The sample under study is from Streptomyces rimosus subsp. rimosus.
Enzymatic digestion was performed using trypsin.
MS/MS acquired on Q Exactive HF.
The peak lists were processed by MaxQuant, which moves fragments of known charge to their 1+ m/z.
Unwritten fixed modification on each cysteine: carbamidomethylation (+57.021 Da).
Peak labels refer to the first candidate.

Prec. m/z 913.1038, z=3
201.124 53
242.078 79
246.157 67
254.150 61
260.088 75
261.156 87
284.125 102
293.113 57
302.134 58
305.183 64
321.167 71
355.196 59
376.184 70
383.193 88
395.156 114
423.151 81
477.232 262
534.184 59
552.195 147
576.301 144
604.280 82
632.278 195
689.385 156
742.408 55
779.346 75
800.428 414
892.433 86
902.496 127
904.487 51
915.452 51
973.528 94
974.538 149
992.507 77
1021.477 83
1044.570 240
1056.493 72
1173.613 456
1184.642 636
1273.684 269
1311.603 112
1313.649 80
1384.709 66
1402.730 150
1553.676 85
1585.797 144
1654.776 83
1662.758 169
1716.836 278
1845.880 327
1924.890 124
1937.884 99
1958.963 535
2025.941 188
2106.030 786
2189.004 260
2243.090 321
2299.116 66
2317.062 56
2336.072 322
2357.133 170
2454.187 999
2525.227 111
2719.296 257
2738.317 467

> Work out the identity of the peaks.
| m/z | ion |
|---|---|
| 2454.187 | y23 |
| 2106.030 | y19 |
| 1184.642 | y11 |
| 1958.963 | y18 |
| 800.428 | y8 |
| 1845.880 | y17 |
| 2336.072 | b22 |
| 2243.090 | y20 |
| 1716.836 | y16 |
| 632.278 | b7 |
| 2357.133 | y22 |
| 1585.797 | y15 |
| 2525.227 | y24 |
| 284.125 | b3 |
| 1937.884 | b18 |
| 892.433 | b9 |
| 1553.676 | b15 |
| 1021.477 | b10 |
| 1313.649 | y25^2 |
| 779.346 | b8 |
| 302.134 | ETA internal |
| 915.452 | y9 |

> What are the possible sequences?
[-17.0265]-QTAPGGHFLEMGQTDLRDPETAAGVR, 99%

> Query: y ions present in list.
y8, y9, y11, y15, y16, y17, y18, y19, y20, y22, y23, y24 and y25.